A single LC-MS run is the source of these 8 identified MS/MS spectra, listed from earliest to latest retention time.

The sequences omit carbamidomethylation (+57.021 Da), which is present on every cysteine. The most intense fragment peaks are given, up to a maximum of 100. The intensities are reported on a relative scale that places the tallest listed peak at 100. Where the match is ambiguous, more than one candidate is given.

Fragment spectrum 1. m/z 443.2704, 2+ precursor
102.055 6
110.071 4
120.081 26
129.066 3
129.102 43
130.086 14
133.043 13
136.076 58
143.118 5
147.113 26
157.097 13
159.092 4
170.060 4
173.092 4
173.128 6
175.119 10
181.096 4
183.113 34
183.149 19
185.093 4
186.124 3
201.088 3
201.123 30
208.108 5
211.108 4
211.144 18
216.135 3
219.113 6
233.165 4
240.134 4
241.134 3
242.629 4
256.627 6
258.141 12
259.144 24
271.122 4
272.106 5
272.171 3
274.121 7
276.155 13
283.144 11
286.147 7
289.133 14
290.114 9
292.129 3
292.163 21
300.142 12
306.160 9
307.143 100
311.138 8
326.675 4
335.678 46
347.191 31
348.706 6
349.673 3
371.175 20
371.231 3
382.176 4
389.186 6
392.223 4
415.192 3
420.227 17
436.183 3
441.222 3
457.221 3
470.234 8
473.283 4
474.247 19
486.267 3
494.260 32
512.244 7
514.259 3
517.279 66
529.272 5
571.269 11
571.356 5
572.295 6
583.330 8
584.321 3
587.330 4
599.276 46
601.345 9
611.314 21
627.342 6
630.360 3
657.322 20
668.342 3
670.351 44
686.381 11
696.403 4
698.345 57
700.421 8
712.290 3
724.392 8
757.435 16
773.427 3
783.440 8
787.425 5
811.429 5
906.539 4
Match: KGLIPAMR (prob. 90%)
Modifications: none | Matched intensity: 7% | Bonds covered: 6 of 7 | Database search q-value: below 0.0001
Fragment annotation: y1 = 175.119, b2 = 186.124, y2-NH3 = 289.133, y2 = 306.160, y4-NH3 = 457.221, y4 = 474.247, y5 = 587.330, y6 = 700.421, y7 = 757.435
Apparently also in the isolation window: SPEREVIPICK [z=3] - y1 = 147.113, b2 = 185.093, y2 = 307.143, y3 = 420.227, b4 = 470.234, y4 = 517.279, b5 = 599.276, y5 = 630.360, b6 = 698.345, b7 = 811.429

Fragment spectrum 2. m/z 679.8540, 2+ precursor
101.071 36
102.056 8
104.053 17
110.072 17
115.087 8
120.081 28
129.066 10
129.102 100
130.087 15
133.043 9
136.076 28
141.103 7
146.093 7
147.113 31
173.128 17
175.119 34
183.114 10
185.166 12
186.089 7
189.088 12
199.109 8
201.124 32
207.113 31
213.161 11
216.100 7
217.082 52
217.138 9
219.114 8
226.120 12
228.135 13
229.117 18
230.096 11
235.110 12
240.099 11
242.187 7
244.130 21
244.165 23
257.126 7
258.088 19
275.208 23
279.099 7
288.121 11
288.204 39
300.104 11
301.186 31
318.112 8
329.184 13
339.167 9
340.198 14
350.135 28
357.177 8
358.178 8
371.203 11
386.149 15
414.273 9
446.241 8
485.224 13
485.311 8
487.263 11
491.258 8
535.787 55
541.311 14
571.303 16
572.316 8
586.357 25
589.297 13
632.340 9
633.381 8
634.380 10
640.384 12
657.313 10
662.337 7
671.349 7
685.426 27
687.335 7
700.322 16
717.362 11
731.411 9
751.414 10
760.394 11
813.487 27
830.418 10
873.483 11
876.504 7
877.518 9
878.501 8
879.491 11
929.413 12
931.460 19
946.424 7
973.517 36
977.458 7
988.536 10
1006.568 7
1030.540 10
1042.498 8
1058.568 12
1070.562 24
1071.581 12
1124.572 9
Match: AYDLQQVGISHK (prob. 90%)
Modifications: none | Matched intensity: 23% | Bonds covered: 6 of 11 | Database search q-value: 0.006
Fragment annotation: Q immonium = 101.071, H immonium = 110.072, y1-H2O = 129.102, y1-NH3 = 130.087, Y immonium = 136.076, y1 = 147.113, a2 = 207.113, b2 = 235.110, b3 = 350.135, y3 = 371.203, y5 = 541.311, y6 = 640.384, precursor-NH3²⁺ = 671.349, y7-NH3 = 751.414, y8-H2O = 878.501
Apparently also in the isolation window: TDAPCQVTAIGPK [z=2] - b2 = 217.082, y2 = 244.165, b3 = 288.121, y3 = 301.186, y4 = 414.273, y5 = 485.311, y6 = 586.357, y7 = 685.426, y8 = 813.487, y9 = 973.517, y10 = 1070.562

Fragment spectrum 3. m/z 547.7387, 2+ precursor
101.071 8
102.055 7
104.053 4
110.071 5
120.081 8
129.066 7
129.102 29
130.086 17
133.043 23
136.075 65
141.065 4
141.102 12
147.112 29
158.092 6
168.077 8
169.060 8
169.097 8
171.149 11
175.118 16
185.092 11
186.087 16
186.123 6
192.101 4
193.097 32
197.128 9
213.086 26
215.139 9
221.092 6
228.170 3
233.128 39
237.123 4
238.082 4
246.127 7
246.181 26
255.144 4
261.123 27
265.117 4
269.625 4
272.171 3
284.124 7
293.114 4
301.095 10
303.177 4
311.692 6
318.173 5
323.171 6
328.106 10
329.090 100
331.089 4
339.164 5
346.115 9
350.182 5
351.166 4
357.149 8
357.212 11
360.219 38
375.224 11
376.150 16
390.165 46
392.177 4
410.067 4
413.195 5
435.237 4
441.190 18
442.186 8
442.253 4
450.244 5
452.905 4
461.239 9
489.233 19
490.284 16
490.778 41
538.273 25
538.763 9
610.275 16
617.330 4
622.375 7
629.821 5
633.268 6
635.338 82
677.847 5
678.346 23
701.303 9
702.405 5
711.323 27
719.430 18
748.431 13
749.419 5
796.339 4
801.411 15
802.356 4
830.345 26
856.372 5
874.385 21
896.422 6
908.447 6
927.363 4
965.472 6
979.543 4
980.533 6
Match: GYYTCFQR (prob. 99%)
Modifications: only the fixed ones | Matched intensity: 18% | Bonds covered: 6 of 7 | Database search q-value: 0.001
Fragment annotation: Q immonium = 101.071, F immonium = 120.081, C(cam) immonium = 133.043, Y immonium = 136.075, y1-NH3 = 158.092, y1 = 175.118, a2 = 193.097, b2 = 221.092, y2 = 303.177, y3 = 450.244, y4 = 610.275, y5 = 711.323, y6-H2O = 856.372, y6 = 874.385

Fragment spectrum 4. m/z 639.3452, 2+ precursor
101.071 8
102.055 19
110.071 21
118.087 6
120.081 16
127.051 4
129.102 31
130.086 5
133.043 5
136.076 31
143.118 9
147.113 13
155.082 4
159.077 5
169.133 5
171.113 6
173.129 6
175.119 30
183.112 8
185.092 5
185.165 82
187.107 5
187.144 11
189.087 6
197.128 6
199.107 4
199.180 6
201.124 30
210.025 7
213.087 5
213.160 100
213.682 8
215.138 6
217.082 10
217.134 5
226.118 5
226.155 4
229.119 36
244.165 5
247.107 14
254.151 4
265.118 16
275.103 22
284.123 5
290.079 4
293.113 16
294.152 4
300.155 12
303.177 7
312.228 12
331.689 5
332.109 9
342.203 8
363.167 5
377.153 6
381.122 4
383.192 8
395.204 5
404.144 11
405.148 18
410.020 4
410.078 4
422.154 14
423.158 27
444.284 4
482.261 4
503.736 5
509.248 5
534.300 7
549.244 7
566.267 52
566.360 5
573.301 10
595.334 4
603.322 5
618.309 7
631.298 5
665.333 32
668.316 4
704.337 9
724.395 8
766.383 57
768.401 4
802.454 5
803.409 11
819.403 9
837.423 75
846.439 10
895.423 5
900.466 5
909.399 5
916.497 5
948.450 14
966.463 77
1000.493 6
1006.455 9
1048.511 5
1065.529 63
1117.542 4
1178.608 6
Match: VIVEATVGNGYR (prob. 99%)
Modifications: none | Matched intensity: 57% | Bonds covered: 10 of 11 | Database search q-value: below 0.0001
Fragment annotation: E immonium = 102.055, Y immonium = 136.076, internal TV-CO = 173.129, y1 = 175.119, internal TV-H2O = 183.112, a2 = 185.165, internal TV = 201.124, b2 = 213.160, internal VE = 229.119, internal VEA = 300.155, b3 = 312.228, internal IVE = 342.203, y3 = 395.204, y4 = 509.248, y5-NH3 = 549.244, y5 = 566.267, y6 = 665.333, y7 = 766.383, y8-H2O = 819.403, y8 = 837.423, y9-H2O = 948.450, y9 = 966.463, y10-NH3 = 1048.511, y10 = 1065.529, y11 = 1178.608

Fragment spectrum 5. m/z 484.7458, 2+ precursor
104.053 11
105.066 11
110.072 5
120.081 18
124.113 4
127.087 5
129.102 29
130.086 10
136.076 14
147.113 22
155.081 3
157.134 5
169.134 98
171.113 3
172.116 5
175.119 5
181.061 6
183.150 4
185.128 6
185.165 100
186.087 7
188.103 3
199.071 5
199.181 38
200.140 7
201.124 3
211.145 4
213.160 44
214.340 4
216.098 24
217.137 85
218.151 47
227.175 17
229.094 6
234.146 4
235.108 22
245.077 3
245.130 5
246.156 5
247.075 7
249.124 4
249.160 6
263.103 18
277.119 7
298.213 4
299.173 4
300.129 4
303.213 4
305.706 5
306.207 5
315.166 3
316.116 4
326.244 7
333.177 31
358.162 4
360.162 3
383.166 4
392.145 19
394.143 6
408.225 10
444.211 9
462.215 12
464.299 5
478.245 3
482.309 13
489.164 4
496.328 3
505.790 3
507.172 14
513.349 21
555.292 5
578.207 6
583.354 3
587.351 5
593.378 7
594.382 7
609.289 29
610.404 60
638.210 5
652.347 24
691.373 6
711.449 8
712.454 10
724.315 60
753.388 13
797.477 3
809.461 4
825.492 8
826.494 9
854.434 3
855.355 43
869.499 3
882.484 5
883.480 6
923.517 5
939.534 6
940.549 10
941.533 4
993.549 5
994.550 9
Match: SQTPFGGFK (prob. 90%)
Modifications: none | Matched intensity: 12% | Bonds covered: 5 of 8 | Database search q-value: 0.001
Fragment annotation: F immonium = 120.081, y1-H2O = 129.102, y1-NH3 = 130.086, y1 = 147.113, a2 = 188.103, b2-NH3 = 199.071, b2 = 216.098, y4 = 408.225, y5 = 555.292, y6 = 652.347, y7 = 753.388
Apparently also in the isolation window: LVIIANNTPPLRK [z=3] - b2 = 213.160, y2 = 303.213, b3 = 326.244, y4 = 513.349, y5 = 610.404, y6 = 711.449, y7 = 825.492, y8 = 939.534

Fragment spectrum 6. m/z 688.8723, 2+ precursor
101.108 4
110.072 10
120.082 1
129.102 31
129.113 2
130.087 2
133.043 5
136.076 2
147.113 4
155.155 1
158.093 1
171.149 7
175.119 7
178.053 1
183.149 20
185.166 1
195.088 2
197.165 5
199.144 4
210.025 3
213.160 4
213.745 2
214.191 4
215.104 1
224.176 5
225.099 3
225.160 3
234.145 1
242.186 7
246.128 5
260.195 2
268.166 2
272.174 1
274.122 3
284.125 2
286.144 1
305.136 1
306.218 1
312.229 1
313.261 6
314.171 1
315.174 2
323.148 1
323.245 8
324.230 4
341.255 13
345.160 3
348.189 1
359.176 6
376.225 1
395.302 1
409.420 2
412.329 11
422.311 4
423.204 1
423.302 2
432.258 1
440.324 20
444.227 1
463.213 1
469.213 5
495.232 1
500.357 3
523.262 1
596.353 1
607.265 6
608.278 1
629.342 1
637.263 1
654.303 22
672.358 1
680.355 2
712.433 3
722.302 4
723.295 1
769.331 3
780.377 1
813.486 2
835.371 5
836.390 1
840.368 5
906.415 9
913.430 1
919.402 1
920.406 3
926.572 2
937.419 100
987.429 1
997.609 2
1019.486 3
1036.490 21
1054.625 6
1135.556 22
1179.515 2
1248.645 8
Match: KLVVPADMGYGAR (prob. 99%)
Modifications: none | Matched intensity: 62% | Bonds covered: 9 of 12 | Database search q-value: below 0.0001
Fragment annotation: a1 = 101.108, R immonium = 129.113, Y immonium = 136.076, y1-NH3 = 158.093, internal VV-CO = 171.149, y1 = 175.119, internal LV-CO = 185.166, internal VV = 199.144, internal LV = 213.160, a2 = 214.191, b2-H2O = 224.176, b2-NH3 = 225.160, b2 = 242.186, internal VPA = 268.166, internal PAD = 284.125, internal LVV = 312.229, a3 = 313.261, b3-H2O = 323.245, b3-NH3 = 324.230, b3 = 341.255, a4 = 412.329, b4-H2O = 422.311, b4-NH3 = 423.302, b4 = 440.324, y9²⁺ = 469.213, y5 = 523.262, y6 = 654.303, precursor-NH3²⁺ = 680.355, y7 = 769.331, y8 = 840.368, y9-H2O = 919.402, y9 = 937.419, y10 = 1036.490, y11 = 1135.556, y12 = 1248.645

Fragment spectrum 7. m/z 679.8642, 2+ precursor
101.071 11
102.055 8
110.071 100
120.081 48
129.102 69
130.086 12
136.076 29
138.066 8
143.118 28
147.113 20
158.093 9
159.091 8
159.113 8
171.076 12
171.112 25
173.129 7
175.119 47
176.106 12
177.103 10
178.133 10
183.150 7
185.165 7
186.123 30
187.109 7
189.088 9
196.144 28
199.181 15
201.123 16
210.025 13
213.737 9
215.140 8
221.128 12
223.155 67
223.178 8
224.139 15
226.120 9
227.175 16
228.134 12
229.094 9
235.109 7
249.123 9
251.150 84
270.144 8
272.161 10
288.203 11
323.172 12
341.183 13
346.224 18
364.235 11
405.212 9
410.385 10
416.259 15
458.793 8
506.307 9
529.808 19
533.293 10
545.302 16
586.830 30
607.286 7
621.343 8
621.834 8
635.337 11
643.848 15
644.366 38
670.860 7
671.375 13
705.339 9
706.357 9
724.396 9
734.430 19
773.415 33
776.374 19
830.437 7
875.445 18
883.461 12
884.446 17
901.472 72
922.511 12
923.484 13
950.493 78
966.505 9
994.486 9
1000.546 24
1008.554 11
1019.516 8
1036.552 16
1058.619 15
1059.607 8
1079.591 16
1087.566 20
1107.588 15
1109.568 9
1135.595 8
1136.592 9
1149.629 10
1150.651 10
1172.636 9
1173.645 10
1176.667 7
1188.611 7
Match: GLTSVQEVEQLR (prob. 99%)
Modifications: none | Matched intensity: 24% | Bonds covered: 10 of 11 | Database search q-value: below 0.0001
Fragment annotation: Q immonium = 101.071, E immonium = 102.055, a2 = 143.118, y1-NH3 = 158.093, b2 = 171.112, y1 = 175.119, b3 = 272.161, y2 = 288.203, b4-H2O = 341.183, y3 = 416.259, y4 = 545.302, y5 = 644.366, precursor-H2O²⁺ = 670.860, y6 = 773.415, y7-H2O = 883.461, y7-NH3 = 884.446, y7 = 901.472, y8 = 1000.546, y9 = 1087.566, y10 = 1188.611

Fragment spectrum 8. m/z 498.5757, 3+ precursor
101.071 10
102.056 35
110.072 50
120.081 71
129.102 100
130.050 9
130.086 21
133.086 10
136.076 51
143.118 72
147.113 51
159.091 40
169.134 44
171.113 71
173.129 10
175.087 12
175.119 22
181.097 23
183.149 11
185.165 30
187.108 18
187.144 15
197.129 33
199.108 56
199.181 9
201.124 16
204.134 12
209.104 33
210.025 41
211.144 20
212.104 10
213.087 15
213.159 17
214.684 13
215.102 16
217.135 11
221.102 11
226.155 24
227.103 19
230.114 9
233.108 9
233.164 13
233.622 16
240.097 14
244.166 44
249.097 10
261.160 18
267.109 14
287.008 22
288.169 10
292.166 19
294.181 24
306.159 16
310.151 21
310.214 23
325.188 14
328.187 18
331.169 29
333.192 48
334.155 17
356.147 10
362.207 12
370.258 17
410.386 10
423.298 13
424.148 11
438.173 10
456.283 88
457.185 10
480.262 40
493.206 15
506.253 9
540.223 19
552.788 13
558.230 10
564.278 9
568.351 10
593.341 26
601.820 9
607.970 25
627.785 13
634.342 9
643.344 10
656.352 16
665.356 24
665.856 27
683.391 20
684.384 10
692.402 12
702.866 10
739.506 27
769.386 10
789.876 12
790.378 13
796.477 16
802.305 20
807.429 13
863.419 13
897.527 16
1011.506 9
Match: AHTM[Oxidation]TEDVLFWK (prob. 99%)
Modifications: oxidation on M4 | Matched intensity: 29% | Bonds covered: 10 of 11 | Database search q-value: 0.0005
Fragment annotation: E immonium = 102.056, H immonium = 110.072, F immonium = 120.081, y1-H2O = 129.102, y1-NH3 = 130.086, y1 = 147.113, W immonium = 159.091, b2 = 209.104, b3 = 310.151, internal DVL = 328.187, y2 = 333.192, b4 = 457.185, y3 = 480.262, b5-H2O = 540.223, b5 = 558.230, y4 = 593.341, y5 = 692.402, b7 = 802.305, y6 = 807.429

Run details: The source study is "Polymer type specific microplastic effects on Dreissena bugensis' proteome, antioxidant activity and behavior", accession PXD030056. The sample analysed here came from Dreissena rostriformis bugensis. Experimental condition: material: digestive gland. The proteins had been digested by trypsin. Acquisition was done on Q Exactive HF-X.